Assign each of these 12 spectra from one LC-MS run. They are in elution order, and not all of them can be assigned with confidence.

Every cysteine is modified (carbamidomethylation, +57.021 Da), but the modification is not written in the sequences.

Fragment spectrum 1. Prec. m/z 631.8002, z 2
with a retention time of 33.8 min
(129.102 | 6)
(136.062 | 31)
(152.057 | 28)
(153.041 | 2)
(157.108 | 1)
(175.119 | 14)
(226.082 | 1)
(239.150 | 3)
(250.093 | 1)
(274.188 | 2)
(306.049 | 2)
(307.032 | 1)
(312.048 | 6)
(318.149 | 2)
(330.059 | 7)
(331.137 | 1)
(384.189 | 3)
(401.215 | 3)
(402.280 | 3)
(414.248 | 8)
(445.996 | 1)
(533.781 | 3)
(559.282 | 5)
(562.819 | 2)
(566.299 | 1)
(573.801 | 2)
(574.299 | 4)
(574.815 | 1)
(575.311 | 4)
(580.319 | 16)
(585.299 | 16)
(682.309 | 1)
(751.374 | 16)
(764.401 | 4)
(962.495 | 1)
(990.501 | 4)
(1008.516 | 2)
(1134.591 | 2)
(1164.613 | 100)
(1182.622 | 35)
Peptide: SAVRPS(+79.97)PSPER
Conf.: probable, 90%
Chemical formula: C49H84N17O20P
Intensity explained: 24%
Observed mass: 1261.586 Da
Peak labels: 580.32 [b6-H3PO4], 751.37 [y7-H3PO4], 585.30 [y5], 175.12 [y1], 414.25 [b4], 990.50 [b10-H3PO4], 764.40 [b8-H3PO4], 384.19 [y3-NH3], 401.22 [y3], 331.14 [b6-NH3²⁺], 157.11 [y1-H2O]

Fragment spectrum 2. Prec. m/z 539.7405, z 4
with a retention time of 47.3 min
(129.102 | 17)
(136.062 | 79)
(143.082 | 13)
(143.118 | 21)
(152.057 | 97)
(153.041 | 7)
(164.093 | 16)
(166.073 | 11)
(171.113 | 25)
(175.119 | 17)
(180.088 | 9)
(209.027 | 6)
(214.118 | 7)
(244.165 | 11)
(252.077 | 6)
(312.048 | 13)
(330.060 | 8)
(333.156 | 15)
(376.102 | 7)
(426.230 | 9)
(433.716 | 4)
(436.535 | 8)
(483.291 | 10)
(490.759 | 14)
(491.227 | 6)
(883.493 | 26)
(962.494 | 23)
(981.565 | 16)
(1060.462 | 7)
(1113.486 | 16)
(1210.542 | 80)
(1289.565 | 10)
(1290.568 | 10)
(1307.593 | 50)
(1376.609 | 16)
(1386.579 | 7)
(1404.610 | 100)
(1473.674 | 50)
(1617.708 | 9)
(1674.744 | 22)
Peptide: VAAAAGSGPS(+79.97)PPCSPGHDRER
Conf.: probable, 90%
Competing matches: VAAAAGS(+79.97)GPSPPCSPGHDRER - outside chance, 10%
The peaks do not settle the modification site.
Chemical formula: C84H135N30O33PS
Intensity explained: 38%
Observed mass: 2154.933 Da
Peak labels, taking the likeliest candidate: 1210.54 [y10], 1473.67 [y13-H3PO4], 1307.59 [y11], 171.11 [b2], 1674.74 [y16-H3PO4], 143.12 [a2], 175.12 [y1], 1113.49 [y9], 1376.61 [y12-H3PO4], 1290.57 [y11-NH3], 1617.71 [y15-H3PO4], 436.54 [y11³⁺], 214.12 [int(AAA)], 433.72 [y7²⁺]

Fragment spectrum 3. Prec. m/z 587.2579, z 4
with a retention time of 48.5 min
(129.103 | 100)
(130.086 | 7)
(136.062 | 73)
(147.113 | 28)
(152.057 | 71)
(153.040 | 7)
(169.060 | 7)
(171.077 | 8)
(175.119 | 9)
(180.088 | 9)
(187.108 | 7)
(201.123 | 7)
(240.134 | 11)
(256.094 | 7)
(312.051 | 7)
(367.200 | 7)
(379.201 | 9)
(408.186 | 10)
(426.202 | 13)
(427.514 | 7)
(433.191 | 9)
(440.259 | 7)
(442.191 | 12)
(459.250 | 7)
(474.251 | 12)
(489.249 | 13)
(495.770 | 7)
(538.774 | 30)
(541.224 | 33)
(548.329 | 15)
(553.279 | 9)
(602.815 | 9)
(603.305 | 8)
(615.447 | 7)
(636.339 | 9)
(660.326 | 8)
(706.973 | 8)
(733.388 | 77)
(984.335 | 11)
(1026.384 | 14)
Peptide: EGKEDEAS(+79.97)TDVDEKPKETMK
Conf.: favoured, 70%
Competing matches: EGKEDEAST(+79.97)DVDEKPKETMK - outside chance, 20%
The peaks do not settle the modification site.
Observed mass: 2345.002 Da
Peak labels, taking the likeliest candidate: 129.10 [y1-H2O], 733.39 [y6], 541.22 [b5-H2O], 147.11 [y1], 426.20 [b4-H2O], 379.20 [y3], 602.82 [y10²⁺], 553.28 [y9²⁺], 636.34 [y5], 660.33 [y11²⁺], 130.09 [y1-NH3], 169.06 [b2-H2O], 495.77 [y8²⁺], 367.20 [y6²⁺]

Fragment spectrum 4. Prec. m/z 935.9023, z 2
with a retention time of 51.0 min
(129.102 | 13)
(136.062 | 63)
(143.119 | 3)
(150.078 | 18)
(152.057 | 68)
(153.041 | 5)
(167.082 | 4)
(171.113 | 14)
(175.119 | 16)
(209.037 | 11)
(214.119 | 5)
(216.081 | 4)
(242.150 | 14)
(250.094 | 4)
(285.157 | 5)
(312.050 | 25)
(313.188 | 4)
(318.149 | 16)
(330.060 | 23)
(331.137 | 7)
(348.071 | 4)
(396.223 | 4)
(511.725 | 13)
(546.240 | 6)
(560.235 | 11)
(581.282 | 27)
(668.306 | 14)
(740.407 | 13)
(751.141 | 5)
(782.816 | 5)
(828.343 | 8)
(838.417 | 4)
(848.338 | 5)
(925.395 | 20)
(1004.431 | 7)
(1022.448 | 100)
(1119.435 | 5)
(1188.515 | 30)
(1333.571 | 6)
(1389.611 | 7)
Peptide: VAAAAGSGPS(+79.97)PPCSPGHDR
Conf.: secure, 99%
Chemical formula: C73H116N25O29PS
Intensity explained: 47%
Observed mass: 1869.790 Da
Peak labels: 1022.45 [y9], 1188.52 [y11-H3PO4], 581.28 [y5], 925.40 [y8], 175.12 [y1], 171.11 [b2], 668.31 [y6], 242.15 [b3], 511.73 [y9²⁺], 828.34 [y7], 1004.43 [y9-H2O], 546.24 [y10-H3PO4²⁺], 214.12 [int(AAA)], 285.16 [int(AAAA)], 313.19 [b4], 143.12 [a2]

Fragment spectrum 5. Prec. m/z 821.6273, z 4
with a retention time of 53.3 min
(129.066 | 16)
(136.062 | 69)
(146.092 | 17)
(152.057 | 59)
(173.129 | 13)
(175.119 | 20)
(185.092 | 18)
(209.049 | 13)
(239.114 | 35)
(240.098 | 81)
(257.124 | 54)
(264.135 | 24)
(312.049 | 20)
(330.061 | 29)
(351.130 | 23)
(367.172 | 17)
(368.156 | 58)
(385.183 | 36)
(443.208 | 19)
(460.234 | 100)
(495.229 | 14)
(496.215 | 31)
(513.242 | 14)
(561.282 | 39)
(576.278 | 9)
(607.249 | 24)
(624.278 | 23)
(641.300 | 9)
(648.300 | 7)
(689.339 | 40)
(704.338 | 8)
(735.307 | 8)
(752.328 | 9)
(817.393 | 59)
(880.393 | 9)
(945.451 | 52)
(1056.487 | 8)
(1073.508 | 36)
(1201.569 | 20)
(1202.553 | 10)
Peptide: SPS(+79.97)PPQQQQQQQQQQQQQQQQQTPGMR
Conf.: favoured, 80%
Competing matches: S(+79.97)PSPPQQQQQQQQQQQQQQQQQTPGMR - outside chance, 10%
The peaks do not settle the modification site.
Observed mass: 3282.480 Da
Peak labels, taking the likeliest candidate: 460.23 [y4], 817.39 [y7], 945.45 [y8], 689.34 [y6], 561.28 [y5], 1073.51 [y9], 385.18 [int(QQQ)], 1201.57 [y10], 175.12 [y1], 443.21 [y4-NH3], 185.09 [b2], 513.24 [int(QQQQ)], 576.28 [b6-H3PO4], 1056.49 [y9-NH3], 704.34 [b7-H3PO4]

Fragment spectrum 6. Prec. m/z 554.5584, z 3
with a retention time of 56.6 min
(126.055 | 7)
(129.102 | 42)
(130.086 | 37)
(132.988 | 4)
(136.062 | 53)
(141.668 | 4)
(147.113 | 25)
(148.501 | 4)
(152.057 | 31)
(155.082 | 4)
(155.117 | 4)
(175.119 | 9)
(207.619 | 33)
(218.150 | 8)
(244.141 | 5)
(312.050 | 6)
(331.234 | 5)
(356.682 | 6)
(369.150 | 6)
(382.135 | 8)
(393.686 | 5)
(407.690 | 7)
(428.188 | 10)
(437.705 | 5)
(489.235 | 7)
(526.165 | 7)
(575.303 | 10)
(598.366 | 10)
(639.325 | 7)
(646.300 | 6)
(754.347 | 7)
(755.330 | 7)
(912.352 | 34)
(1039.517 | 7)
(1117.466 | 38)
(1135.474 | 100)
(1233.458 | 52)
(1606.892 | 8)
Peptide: RSS(+79.97)DGSLS(+79.97)HEDLAK
Conf.: uncertain, 45%
Competing matches: RSS(+79.97)DGS(+79.97)LSHEDLAK - outside chance, 30%; RS(+79.97)SDGSLS(+79.97)HEDLAK - outside chance, 10%; RS(+79.97)SDGS(+79.97)LSHEDLAK - outside chance, 10%
The peaks do not settle the modification site.
Observed mass: 1660.653 Da
Peak labels, taking the likeliest candidate: 1233.46 [b11-H3PO4], 129.10 [y1-H2O], 130.09 [y1-NH3], 147.11 [y1], 428.19 [b4-H3PO4], 575.30 [y5], 218.15 [y2], 382.14 [int(HED)], 526.17 [b4], 356.68 [y6²⁺], 244.14 [b2], 331.23 [y3]

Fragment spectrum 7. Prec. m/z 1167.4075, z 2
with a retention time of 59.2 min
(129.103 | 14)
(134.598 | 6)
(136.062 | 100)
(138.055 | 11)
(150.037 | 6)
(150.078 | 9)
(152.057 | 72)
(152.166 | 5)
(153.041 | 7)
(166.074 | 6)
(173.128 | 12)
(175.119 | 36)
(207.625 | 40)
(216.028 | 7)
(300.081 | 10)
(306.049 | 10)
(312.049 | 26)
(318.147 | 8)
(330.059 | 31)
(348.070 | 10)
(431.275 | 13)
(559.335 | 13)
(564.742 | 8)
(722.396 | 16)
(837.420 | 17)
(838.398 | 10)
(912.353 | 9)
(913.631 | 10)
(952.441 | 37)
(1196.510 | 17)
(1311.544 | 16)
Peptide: S(+79.97)LDS(+79.97)DESEDEDDDYQQKR
Conf.: uncertain, 45%
Competing matches: S(+79.97)LDSDES(+79.97)EDEDDDYQQKR - outside chance, 20%; SLDS(+79.97)DES(+79.97)EDEDDDYQQKR - outside chance, 20%
The peaks do not settle the modification site.
Observed mass: 2332.800 Da
Peak labels, taking the likeliest candidate: 952.44 [y7], 175.12 [y1], 837.42 [y6], 1196.51 [y9], 722.40 [y5], 1311.54 [y10], 431.28 [y3], 559.34 [y4]

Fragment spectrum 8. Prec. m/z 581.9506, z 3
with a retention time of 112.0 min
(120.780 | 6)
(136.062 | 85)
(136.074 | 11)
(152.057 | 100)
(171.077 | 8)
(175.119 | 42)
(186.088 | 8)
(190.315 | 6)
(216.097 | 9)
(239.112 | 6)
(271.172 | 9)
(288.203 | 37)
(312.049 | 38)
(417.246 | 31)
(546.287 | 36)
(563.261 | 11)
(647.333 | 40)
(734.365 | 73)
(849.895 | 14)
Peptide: NEVHTMLGQSTEEIR
Conf.: probable, 90%
Chemical formula: C71H118N22O27S
Intensity explained: 53%
Observed mass: 1742.830 Da
Peak labels: 734.37 [y6], 175.12 [y1], 647.33 [y5], 288.20 [y2], 546.29 [y4], 417.25 [y3], 563.26 [b5-H2O], 216.10 [a2], 271.17 [y2-NH3], 186.09 [int(GQ)], 239.11 [int(HT)]

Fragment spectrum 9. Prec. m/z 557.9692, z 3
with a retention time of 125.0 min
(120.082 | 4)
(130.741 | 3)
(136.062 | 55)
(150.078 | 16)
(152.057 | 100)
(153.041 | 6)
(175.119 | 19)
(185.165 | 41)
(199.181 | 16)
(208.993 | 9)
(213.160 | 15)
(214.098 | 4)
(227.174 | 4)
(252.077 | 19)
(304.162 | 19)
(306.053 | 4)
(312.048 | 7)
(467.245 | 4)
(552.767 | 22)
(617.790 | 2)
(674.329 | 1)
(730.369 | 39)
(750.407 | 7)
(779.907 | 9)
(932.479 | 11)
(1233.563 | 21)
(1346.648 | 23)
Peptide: LVIIEGDLERTEER
Conf.: secure, 98%
Chemical formula: C71H122N20O26
Intensity explained: 50%
Observed mass: 1670.886 Da
Peak labels: 185.17 [a2], 730.37 [y12²⁺], 1346.65 [y11], 552.77 [y9²⁺], 1233.56 [y10], 304.16 [y2], 175.12 [y1], 199.18 [int(II-CO)], 213.16 [b2], 932.48 [y7], 779.91 [y13²⁺], 227.17 [int(II)]

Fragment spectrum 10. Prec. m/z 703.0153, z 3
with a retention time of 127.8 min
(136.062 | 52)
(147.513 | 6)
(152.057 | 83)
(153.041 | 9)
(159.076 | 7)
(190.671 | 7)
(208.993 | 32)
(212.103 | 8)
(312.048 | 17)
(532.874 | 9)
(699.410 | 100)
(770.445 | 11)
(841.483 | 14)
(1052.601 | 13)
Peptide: AAS(+79.97)LNYLNQPNAAPLQVSR
Conf.: uncertain, 55%
Competing matches: AASLNY(+79.97)LNQPNAAPLQVSR - outside chance, 35%
The peaks do not settle the modification site.
Observed mass: 2106.024 Da
Peak labels, taking the likeliest candidate: 699.41 [y6], 841.48 [y8], 1052.60 [y10], 770.45 [y7], 212.10 [b3-H3PO4]

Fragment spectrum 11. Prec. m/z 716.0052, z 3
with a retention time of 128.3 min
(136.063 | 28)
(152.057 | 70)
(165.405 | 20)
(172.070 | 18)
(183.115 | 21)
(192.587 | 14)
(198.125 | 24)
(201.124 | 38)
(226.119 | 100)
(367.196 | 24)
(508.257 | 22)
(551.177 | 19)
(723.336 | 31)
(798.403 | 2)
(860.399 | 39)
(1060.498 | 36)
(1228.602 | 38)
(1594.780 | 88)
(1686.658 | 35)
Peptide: DLPQPSLS(+79.97)PASLHSQGFER
Conf.: favoured, 65%
Competing matches: DLPQPS(+79.97)LSPASLHSQGFER - outside chance, 25%
The peaks do not settle the modification site.
Observed mass: 2144.994 Da
Peak labels, taking the likeliest candidate: 226.12 [y3²⁺], 1594.78 [y15-H3PO4], 860.40 [y7], 1228.60 [y11], 201.12 [a2], 1060.50 [y9], 723.34 [y6], 508.26 [y4]

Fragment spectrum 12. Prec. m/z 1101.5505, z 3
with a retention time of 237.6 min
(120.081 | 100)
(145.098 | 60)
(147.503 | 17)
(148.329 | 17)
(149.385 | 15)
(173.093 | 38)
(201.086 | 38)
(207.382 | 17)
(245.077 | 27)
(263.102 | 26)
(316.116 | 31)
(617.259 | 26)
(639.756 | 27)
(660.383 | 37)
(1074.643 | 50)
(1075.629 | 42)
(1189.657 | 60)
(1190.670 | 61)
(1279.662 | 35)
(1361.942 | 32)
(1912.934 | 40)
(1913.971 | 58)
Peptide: TAFDEAIAELDTLSEESYKDSTLIMQLLR
Conf.: uncertain, 60%
Observed mass: 3301.630 Da
Peak labels: 120.08 [imm F], 1190.67 [y10 isotope], 1189.66 [y10], 145.10 [a2], 1074.64 [y9], 1912.93 [y16], 173.09 [b2], 201.09 [int(EA)], 660.38 [y5], 245.08 [int(DE)], 263.10 [int(FD)], 617.26 [b6-H2O]

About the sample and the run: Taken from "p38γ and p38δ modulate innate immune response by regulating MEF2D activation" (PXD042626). The sample under study is from Mus musculus. Peritoneal macrophage lysate (0.5 mg) reduced with TCEP, alkylated with chloroacetamide, trypsin digested; TiO2 phosphopeptide enrichment, HLB desalting; nano reversed-phase LC 240-min gradient, Q Exactive, top-12 data-dependent HCD; PEAKS search. The sample was digested using trypsin. Instrument: Q Exactive HF.